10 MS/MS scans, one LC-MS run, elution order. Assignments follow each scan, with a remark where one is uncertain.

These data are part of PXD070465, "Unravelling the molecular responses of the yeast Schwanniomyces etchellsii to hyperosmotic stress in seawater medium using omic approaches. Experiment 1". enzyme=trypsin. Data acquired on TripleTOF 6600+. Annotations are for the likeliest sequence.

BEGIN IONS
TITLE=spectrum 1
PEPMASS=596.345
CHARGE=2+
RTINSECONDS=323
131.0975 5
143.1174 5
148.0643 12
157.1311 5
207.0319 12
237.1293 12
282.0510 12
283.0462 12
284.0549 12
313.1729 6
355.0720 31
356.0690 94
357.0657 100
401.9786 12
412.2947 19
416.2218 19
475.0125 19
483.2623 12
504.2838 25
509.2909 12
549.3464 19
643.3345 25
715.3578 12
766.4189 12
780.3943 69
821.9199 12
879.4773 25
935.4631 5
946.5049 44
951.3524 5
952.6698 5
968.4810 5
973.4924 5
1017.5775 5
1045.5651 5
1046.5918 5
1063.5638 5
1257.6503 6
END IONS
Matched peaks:
643.3345 → y7
780.3943 → y8 +H
879.4773 → y9 +V
504.2838 → y10^2+ +K
412.2947 → b4
549.3464 → b5 +H
946.5049 → b10
1045.5651 → b11 +V
313.1729 → y7-H2O^2+
157.1311 → a2
1017.5775 → a11
Possible peptides: {"ALKVHGGGPEVK": "90%"}
Elemental formula: C53H90N16O15
Theoretical neutral mass: 1190.6772 Da
Matched intensity: 35%

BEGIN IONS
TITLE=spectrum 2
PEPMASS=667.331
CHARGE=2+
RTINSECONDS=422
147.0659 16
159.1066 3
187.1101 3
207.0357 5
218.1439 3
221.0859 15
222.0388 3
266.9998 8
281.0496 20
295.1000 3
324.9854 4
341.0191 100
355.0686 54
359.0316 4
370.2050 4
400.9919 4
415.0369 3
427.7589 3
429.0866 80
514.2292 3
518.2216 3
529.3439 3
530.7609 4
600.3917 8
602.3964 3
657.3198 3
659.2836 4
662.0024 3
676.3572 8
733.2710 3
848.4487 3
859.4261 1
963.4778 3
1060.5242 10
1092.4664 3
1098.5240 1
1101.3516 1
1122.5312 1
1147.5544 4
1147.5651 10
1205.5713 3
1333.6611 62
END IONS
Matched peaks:
848.4487 → y7
963.4778 → y8 +D
1060.5242 → y9 +P
530.7609 → y9^2+
1147.5544 → y10 +S
187.1101 → b2 +SV
1333.6611 → p
Possible peptides: {"SVSPDSTKLEDR": "50%"}

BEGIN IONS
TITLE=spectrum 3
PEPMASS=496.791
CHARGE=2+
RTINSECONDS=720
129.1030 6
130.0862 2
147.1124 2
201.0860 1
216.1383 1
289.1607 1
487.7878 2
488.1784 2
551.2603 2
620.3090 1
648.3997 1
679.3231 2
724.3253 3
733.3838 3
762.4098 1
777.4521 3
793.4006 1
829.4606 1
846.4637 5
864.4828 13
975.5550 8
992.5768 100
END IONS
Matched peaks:
147.1124 → y1 +K
648.3997 → y5
777.4521 → y6 +E
864.4828 → y7 +S
216.1383 → b2 +KS
620.3090 → b5 +EQF
733.3838 → b6 +L
846.4637 → b7 +L
129.1030 → y1-H2O
130.0862 → y1-NH3
829.4606 → b7-NH3
487.7878 → p-H2O^2+
992.5768 → p
Possible peptides: {"KSEQFLLK": "98%"}
Elemental formula: C46H77N11O13
Theoretical neutral mass: 991.5702 Da
Matched intensity: 87%

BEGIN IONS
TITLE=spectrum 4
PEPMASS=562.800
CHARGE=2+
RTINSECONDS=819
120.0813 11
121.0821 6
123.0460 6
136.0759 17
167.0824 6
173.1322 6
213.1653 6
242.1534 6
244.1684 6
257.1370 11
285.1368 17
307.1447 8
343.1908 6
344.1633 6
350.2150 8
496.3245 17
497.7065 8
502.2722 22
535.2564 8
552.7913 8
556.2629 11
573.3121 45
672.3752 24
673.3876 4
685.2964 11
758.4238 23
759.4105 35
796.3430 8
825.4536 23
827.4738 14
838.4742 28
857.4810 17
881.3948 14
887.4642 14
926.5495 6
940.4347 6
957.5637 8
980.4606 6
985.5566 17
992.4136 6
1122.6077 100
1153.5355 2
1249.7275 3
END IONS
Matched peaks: no ion series assigned
Possible peptides: no peptide assigned
Seems to contain ions of: FNAGDYQQSVAAQQR/3 at m/z 561.60, with y4 502.2722, y5 573.3121, y6 672.3752, y7 759.4105, y8 887.4642

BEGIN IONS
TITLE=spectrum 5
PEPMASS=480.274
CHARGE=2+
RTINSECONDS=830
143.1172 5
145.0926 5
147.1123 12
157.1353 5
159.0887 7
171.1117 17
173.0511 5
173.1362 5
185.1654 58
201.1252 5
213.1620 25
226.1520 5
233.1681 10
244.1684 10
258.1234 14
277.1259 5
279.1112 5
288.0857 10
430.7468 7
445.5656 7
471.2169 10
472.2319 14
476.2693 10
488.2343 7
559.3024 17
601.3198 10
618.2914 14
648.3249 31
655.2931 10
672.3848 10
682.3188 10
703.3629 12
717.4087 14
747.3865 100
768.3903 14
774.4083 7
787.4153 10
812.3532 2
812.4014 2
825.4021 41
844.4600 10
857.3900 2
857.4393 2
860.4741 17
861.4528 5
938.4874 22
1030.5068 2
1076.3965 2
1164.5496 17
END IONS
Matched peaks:
147.1123 → y1 +K
476.2693 → y4 +DLT
648.3249 → y6 +DG
747.3865 → y7 +V
860.4741 → y8 +L
430.7468 → y8^2+
213.1620 → b2 +VL
185.1654 → a2
288.0857 → int. DGD
Possible peptides: {"VLVDGDLTK": "75%"}

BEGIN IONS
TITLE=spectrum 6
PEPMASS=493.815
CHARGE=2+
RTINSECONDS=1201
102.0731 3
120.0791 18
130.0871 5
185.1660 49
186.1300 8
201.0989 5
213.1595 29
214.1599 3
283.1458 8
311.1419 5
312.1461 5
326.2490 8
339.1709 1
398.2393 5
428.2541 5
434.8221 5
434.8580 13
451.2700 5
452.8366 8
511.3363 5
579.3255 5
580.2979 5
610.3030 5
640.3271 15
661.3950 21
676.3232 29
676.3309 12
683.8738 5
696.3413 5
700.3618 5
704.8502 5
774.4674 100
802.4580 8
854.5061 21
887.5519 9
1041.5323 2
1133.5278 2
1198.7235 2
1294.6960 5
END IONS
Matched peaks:
661.3950 → y6
774.4674 → y7 +L
887.5519 → y8 +L
213.1595 → b2 +VL
326.2490 → b3 +L
130.0871 → y1-NH3
185.1660 → a2
Possible peptides: {"VLLNTLVSK": "25%"}

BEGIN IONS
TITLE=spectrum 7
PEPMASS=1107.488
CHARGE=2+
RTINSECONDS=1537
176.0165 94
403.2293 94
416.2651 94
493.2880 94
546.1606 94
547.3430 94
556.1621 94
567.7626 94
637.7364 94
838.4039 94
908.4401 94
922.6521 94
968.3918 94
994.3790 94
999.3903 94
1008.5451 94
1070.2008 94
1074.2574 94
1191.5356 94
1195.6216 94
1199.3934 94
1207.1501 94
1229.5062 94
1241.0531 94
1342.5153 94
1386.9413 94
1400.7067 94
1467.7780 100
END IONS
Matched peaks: no ion series assigned
Possible peptides: not identified

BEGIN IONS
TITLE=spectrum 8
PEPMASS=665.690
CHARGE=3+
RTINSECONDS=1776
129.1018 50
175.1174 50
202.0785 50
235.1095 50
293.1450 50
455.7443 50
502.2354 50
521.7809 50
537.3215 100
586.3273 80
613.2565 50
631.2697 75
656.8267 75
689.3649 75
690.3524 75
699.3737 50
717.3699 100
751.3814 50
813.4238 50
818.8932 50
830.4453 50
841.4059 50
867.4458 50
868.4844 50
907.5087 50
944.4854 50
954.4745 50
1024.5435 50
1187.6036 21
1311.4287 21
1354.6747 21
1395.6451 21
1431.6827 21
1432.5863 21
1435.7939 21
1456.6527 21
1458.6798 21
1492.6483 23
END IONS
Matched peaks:
175.1174 → y1 +R
586.3273 → y5
717.3699 → y6 +M
830.4453 → y7 +L
944.4854 → y8 +N
1435.7939 → y13
631.2697 → b6
841.4059 → b8 +PL
813.4238 → y7-NH3
613.2565 → b6-H2O
Possible peptides: {"TYASHAPLLPNLMNSLPR": "90%"}
Elemental formula: C89H143N25O25S
Theoretical neutral mass: 1994.0408 Da
Matched intensity: 31%

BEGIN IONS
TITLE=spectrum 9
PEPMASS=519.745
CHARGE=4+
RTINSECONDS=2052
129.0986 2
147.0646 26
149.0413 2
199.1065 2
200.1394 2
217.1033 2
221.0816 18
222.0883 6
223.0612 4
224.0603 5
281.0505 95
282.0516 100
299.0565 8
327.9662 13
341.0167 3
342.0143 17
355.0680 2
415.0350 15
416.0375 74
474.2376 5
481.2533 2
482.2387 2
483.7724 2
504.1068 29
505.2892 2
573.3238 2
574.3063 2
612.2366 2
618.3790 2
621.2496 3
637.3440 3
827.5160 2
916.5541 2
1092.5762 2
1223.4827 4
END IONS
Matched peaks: no ion series assigned
Possible peptides: not identified

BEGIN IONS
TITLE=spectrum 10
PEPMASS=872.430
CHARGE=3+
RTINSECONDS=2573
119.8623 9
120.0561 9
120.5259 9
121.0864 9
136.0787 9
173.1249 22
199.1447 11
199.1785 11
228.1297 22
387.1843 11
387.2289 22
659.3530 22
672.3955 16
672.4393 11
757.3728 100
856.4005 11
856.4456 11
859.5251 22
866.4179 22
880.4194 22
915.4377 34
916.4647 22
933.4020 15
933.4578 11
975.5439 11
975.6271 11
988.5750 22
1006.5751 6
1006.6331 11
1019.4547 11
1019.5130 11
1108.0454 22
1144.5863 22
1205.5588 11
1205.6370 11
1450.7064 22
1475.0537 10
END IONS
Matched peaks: no ion series assigned
Possible peptides: none found